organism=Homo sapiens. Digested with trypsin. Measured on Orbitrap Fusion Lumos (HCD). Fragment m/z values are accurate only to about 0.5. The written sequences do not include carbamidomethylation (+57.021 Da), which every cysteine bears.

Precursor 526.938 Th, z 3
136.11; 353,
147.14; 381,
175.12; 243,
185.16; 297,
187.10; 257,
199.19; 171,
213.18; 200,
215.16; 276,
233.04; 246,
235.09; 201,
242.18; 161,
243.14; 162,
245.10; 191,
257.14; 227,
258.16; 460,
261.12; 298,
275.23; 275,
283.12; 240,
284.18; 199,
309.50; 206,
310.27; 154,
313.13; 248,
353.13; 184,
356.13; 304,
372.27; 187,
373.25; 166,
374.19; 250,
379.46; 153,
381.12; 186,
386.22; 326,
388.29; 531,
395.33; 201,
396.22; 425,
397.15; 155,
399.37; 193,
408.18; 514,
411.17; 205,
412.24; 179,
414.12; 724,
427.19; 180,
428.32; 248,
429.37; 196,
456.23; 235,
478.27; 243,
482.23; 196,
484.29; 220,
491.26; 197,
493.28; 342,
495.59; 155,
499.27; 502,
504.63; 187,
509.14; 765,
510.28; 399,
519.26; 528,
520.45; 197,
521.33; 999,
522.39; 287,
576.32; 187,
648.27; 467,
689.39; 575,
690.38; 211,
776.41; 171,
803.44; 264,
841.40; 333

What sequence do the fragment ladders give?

Precursor m/z 526.938, charge 3+, neutral mass 1577.792 Da.

We read the y series from the C-terminus, starting from water plus a proton (19.018):
y1 147.14: +128.12 = K/Q
y2 275.23: +128.09 = K/Q
y3 388.29: +113.06 = L/I
y4 519.26: +130.97 = M
y5 648.27: +129.01 = E
y6 776.41: +128.14 = K/Q
From the last y ion up to MH+: 802.39 = a gap, left open

b ladder from the N-terminus, baseline proton = 1.007:
b? 374.19: +373.18 = a gap, left open
b? 521.33: +147.14 = F
b? 689.39: +168.06 = a gap (could be A + P, in either order)
b? 803.44: +114.05 = N

Reading, N- to C-terminus: [gap 373.18]F[gap 168.06]N(K/Q)EML(K/Q)(K/Q) (unresolved stretches are given as masses). Each L may be isoleucine.

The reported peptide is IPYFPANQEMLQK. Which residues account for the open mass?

IPY accounts for the 373.18 gap (calc. 373.200).
PA accounts for the 168.06 gap (calc. 168.090).
The whole peptide comes to 1577.791 Da, against 1577.792 measured.

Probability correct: 0.99
Peak identities: 136.11 is immonium Y, 147.14 is y1, 257.14 is y2-H2O, 275.23 is y2, 374.19 is b3, 388.29 is y3, 519.26 is y4, 520.45 is y4 isotope, 521.33 is b4, 522.39 is b4 isotope, 648.27 is y5, 689.39 is b6, 690.38 is b6 isotope, 776.41 is y6, 803.44 is b7